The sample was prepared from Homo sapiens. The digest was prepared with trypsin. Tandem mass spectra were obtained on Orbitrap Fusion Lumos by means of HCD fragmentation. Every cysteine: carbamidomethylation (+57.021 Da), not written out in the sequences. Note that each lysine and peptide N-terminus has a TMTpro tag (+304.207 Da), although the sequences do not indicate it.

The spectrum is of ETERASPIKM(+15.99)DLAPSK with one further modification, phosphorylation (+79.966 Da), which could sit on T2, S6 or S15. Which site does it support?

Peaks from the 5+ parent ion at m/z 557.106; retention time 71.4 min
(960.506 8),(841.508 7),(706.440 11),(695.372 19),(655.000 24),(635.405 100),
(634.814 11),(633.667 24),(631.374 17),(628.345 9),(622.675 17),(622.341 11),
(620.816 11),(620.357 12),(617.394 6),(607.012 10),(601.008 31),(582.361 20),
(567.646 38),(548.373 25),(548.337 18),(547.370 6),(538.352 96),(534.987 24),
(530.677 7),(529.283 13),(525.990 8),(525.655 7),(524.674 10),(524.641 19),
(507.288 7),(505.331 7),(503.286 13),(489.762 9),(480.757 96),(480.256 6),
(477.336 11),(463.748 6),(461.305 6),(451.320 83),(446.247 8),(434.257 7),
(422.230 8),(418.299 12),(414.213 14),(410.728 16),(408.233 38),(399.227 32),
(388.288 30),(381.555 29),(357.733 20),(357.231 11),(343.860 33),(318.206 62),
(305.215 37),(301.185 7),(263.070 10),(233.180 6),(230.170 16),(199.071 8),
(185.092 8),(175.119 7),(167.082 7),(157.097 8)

Answer: S6 (ETERAS(+79.97)PIKM(+15.99)DLAPSK). S6 accounts for b4++ at 410.728 and b5++ at 446.247, which T2 cannot do. On the basis of y3++ at 318.206, y2+ at 538.352 and y3+ at 635.405, the site that fits is S6, not S15.

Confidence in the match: 0.99
Fragment ions:
635.405 y3+
480.757 b6-H3PO4++
538.352 y2+
451.320 y1+
318.206 y3++
567.646 b9+++
305.215 intact tag
655.000 b11+++
695.372 internal-KM(+15.99)D
410.728 b4++
529.283 b7-H3PO4++
634.814 b8++
706.440 y4+
263.070 internal-M(+15.99)D
446.247 b5++
157.097 internal-PS-CO
185.092 internal-PS
960.506 b6-H3PO4+
434.257 b1+
167.082 internal-PS-H2O
617.394 y3-H2O+